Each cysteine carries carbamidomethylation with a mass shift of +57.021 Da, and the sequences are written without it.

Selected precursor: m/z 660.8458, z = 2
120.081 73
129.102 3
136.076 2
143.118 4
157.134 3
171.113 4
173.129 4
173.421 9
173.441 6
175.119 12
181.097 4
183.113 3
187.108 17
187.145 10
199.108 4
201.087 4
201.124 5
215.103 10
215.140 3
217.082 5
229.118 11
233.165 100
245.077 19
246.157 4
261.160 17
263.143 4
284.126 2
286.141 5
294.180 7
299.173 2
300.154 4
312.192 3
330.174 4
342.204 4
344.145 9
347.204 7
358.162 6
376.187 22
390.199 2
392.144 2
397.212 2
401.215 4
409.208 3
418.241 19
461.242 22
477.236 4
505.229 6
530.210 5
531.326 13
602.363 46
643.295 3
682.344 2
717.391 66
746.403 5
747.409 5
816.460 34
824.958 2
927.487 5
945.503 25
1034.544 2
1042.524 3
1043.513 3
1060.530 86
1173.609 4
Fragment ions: y1 (175.119), y2 (246.157), y3 (347.204), y4 (418.241), y5 (531.326), y6 (602.363), y7 (717.391), y8 (816.460), y9 (945.503), y10 (1060.530), y11 (1173.609), b2 (261.160), b3 (376.187), b4 (505.229), y3-NH3 (330.174), y4-NH3 (401.215), y9-H2O (927.487), y10-H2O (1042.524), a2 (233.165), a4 (477.236), internal VD-CO (187.108), internal ID-CO (201.124), internal VD (215.103), internal DE-CO (217.082), internal ID (229.118), internal DE (245.077), internal VDA (286.141), internal DAI (300.154), internal DEV (344.145), internal IDE (358.162), Imm-F (120.081)
Candidate peptides:
1. FIDEVDAIATAR, firm, 99%
Monoisotopic mass: 1319.6721 Da; Precursor error: +3.7 ppm; Matched intensity: 82%; Precursor neutral mass: 1319.677 Da; Specificity: one end was not made by the enzyme; Order not shown by the fragments: none

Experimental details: This sample is of Arabidopsis thaliana origin. Anti-FLAG affinity purification of Pol V from T87 cells, anion exchange, filter-aided urea/IAA processing, trypsin digestion; C18 nanoLC 60 min gradient, Q Exactive data-dependent top 10 HCD. The proteins underwent trypsin digestion. The spectra come from Q Exactive, and fragmentation was by HCD.